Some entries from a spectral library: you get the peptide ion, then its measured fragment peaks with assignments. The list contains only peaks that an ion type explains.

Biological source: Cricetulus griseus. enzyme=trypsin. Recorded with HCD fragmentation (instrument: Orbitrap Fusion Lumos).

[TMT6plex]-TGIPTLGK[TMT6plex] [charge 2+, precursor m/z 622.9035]
181.097 = 1.68 = int PT-H2O / 199.108 = 2.37 = int PT / 230.170 = 59.08 = whole tag / 303.223 = 6.43 = a1 / 331.219 = 10.88 = b1 / 360.245 = 3.27 = a2
370.230 = 3.18 = b2-H2O / 376.277 = 17.25 = y1 / 388.240 = 49.29 = b2 / 433.297 = 22.42 = y2 / 473.329 = 53.42 = a3 / 501.324 = 47.24 = b3
546.382 = 14.12 = y3 / 613.898 = 4.89 = precursor-H2O²⁺ / 647.430 = 9.87 = y4 / 671.430 = 1.66 = a5 / 681.415 = 1.54 = b5-H2O / 699.425 = 7.18 = b5
726.472 = 4.46 = y5-H2O / 744.482 = 100.00 = y5 / 784.514 = 2.79 = a6 / 812.509 = 5.11 = b6 / 857.566 = 3.86 = y6 / 869.529 = 3.23 = b7
914.588 = 9.77 = y7
Match probability: 0.99

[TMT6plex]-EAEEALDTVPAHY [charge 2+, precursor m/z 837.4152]
141.102 = 3.77 = int PA-CO / 169.097 = 2.80 = int PA / 181.108 = 3.14 = int AH-CO / 209.103 = 10.81 = int AH / 229.118 = 2.56 = int LD / 230.170 = 33.33 = whole tag
301.130 = 18.77 = y2-H2O / 306.156 = 21.67 = int PAH / 319.140 = 65.04 = y2 / 331.218 = 10.16 = a1 / 359.213 = 16.41 = b1 / 390.178 = 9.48 = y3
402.255 = 3.45 = a2 / 430.250 = 11.64 = b2 / 469.219 = 4.17 = y4-H2O / 487.231 = 23.25 = y4 / 531.298 = 4.44 = a3 / 559.293 = 25.85 = b3
660.341 = 9.12 = a4 / 688.335 = 55.86 = b4 / 731.378 = 7.28 = a5 / 741.363 = 4.06 = b5-H2O / 759.373 = 79.15 = b5 / 844.461 = 6.85 = a6
872.457 = 29.98 = b6 / 969.473 = 3.33 = b7-H2O / 987.484 = 100.00 = b7 / 1060.537 = 10.11 = a8 / 1070.521 = 43.16 = b8-H2O / 1088.532 = 38.55 = b8
1159.604 = 7.45 = a9 / 1169.590 = 15.67 = b9-H2O / 1187.600 = 11.92 = b9
Match probability: 0.99

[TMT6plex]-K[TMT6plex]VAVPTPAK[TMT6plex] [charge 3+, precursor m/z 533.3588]
171.113 = 10.67 = int VA / 199.108 = 3.94 = int PT / 230.170 = 38.65 = whole tag / 272.686 = 17.99 = y3²⁺ / 294.218 = 11.22 = b1²⁺ / 343.752 = 27.03 = b2²⁺
376.276 = 31.20 = y1 / 379.271 = 100.00 = b3²⁺ / 428.804 = 59.77 = b4²⁺ / 447.312 = 17.48 = y2 / 518.852 = 3.14 = b6-H2O²⁺ / 527.355 = 5.40 = precursor-H2O³⁺
527.854 = 10.57 = b6²⁺ / 544.366 = 79.59 = y3 / 587.428 = 10.69 = b1 / 645.413 = 15.47 = y4 / 686.496 = 10.35 = b2 / 724.453 = 3.08 = y5-H2O
729.537 = 3.07 = a3 / 742.466 = 46.17 = y5 / 757.533 = 29.98 = b3 / 828.608 = 7.13 = a4 / 841.533 = 5.74 = y6 / 856.601 = 24.69 = b4
1054.701 = 5.08 = b6
Match probability: 0.99